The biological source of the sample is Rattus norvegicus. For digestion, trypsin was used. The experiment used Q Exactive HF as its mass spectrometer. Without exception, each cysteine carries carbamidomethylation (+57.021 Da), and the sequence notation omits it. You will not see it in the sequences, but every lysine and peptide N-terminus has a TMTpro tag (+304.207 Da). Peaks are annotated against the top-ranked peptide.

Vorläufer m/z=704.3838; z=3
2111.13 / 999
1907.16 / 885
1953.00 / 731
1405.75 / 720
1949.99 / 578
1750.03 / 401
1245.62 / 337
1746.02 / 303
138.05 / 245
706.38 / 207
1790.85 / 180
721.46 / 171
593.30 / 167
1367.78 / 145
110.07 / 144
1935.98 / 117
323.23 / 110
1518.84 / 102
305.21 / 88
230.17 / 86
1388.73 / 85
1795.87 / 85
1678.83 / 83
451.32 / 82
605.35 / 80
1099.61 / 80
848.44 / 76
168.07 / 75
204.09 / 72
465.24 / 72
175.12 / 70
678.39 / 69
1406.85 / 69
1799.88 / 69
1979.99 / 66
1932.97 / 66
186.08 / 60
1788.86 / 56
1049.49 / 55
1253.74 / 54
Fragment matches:
- prec, 2111.13
- y9, 1405.75
- b3, 706.38
- y3, 721.46
- b2, 593.30
- y10, 1518.84
- cleaved tag, 305.21
- y9-NH3, 1388.73
- y1, 451.32
- b1, 465.24
- a3, 678.39
Top hit: CQIPALCQDNRK, probability 0.90
Mods: only the fixed ones
Precursor mass error: +1.1 ppm
Share of listed intensity explained: 34%
Organism: Rattus norvegicus
Precursor neutral mass: 2110.130 Da
Order not fixed by the main ion series: P4-D9, N10-R11